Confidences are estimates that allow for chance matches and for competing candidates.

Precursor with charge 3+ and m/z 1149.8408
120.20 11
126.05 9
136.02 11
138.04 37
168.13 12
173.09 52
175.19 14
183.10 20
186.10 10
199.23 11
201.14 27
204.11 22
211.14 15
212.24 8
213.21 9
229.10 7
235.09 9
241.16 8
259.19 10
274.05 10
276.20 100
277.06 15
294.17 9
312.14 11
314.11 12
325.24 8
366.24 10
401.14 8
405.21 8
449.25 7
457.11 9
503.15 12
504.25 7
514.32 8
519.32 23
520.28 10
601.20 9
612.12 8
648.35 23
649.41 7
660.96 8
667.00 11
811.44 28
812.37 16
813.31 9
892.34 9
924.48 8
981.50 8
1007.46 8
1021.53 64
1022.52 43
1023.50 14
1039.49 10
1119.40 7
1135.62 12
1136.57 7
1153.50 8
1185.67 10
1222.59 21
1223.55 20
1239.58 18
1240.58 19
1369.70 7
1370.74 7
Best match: none found
Measured neutral mass: 3446.501 Da

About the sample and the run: Taxonomy: Mus musculus. The spectra were recorded on Orbitrap Fusion Lumos. Expect fragment mass errors of up to 0.5 m/z.